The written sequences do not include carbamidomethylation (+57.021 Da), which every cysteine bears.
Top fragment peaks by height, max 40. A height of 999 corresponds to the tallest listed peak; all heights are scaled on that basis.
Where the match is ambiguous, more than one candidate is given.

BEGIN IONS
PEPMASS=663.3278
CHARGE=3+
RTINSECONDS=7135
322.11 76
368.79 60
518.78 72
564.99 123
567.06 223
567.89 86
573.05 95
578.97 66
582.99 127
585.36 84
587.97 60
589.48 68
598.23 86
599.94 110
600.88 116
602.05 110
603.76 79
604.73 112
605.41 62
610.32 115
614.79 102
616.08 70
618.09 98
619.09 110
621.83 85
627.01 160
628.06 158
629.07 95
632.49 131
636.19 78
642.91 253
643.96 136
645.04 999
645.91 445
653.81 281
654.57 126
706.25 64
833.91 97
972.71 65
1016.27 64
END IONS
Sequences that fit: {"SAATDEADALAYFVQLFR": "probable, 85%", "anything else": "outside chance, 15%"}
Elemental formula: C90H134N22O29; Intensity explained: 8%; Bond coverage: 4 of 17; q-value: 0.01; Precursor neutral mass: 1986.962 Da
Peaks accounted for: 322.11 (y2), 578.97 (y9++), 614.79 (y10++), 833.91 (b16++), 972.71 (y7), 1016.27 (b11)

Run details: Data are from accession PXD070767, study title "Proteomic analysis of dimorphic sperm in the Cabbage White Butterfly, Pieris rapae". Organism: Pieris rapae rapae. Cleavage enzyme: trypsin. Spectra were recorded on Orbitrap Fusion Lumos using CID fragmentation. Fragment m/z values are accurate only to about 0.5.